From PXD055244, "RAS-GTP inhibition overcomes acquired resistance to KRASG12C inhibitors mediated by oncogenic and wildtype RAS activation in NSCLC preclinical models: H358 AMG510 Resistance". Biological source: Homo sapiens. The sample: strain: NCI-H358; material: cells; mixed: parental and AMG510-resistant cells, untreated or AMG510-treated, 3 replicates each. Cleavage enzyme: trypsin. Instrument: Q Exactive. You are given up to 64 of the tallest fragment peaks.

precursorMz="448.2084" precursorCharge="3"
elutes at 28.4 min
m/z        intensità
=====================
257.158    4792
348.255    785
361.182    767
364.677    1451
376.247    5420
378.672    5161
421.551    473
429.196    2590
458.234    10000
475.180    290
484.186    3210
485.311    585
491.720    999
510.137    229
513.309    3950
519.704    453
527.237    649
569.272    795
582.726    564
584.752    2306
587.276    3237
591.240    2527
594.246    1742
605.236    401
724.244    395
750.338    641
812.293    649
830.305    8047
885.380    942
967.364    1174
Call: [TMTpro]-AHY[Phospho]EPADR
Confidence in the match: almost certain, 99%
Modified residues: a TMTpro tag on the N-terminus and phosphorylation on Y3
Chemical formula: C49[13C]7H85N14[15N]2O20P
Mass error: -0.4 ppm
Explained intensity: 83%
Bonds covered: 7 of 7
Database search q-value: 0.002
Organism: Homo sapiens
Observed mass: 1341.603 Da
Explained peaks: 257.158 [b2^2+], 348.255 [a1], 361.182 [y3], 376.247 [b1], 378.672 [b3^2+], 458.234 [y4], 475.180 [y7-H2O^2+], 484.186 [y7^2+], 485.311 [a2], 491.720 [b5^2+], 510.137 [int HY[Phospho]E], 513.309 [b2], 527.237 [b6^2+], 569.272 [y5-H2O], 584.752 [b7^2+], 587.276 [y5], 812.293 [y6-H2O], 830.305 [y6], 885.380 [b4], 967.364 [y7]